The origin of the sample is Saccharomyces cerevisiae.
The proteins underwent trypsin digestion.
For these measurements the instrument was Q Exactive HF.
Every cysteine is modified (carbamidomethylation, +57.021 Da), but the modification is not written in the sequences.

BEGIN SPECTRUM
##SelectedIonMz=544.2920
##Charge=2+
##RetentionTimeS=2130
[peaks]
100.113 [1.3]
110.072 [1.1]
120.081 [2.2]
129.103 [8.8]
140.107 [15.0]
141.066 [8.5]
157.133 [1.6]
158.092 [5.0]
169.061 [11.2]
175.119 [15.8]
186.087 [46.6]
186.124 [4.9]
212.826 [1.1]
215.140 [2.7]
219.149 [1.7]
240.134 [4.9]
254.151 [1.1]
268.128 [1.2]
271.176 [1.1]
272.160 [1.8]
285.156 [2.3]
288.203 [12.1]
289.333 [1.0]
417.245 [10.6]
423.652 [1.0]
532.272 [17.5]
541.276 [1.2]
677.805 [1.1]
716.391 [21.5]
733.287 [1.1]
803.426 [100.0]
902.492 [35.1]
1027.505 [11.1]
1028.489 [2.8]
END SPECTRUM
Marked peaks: 175.119 y1 +R | 288.203 y2 +L | 417.245 y3 +E | 532.272 y4 +D | 716.391 y5 +K(prop) | 803.426 y6 +S | 902.492 y7 +V | 186.087 b2 +AN | 285.156 b3 +V | 271.176 y2-NH3 | 169.061 b2-NH3 | 268.128 b3-NH3 | 158.092 a2 | 254.151 int(SK(prop)-H2O) | 272.160 int(SK(prop))
Putative IDs:
1. ANVSK(prop)DELR (confidence 0.90)
PTMs: propionylation on K5
Calculated monoisotopic mass: 1086.5669 Da
Share of listed intensity explained: 79%
Backbone bonds with an ion: 7 of 8
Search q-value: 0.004
Protein: Small ribosomal subunit protein eS24A (RPS24A, P0CX31)
Species: Saccharomyces cerevisiae
Measured neutral mass: 1086.569 Da
Order not fixed by the main ion series: A1-N2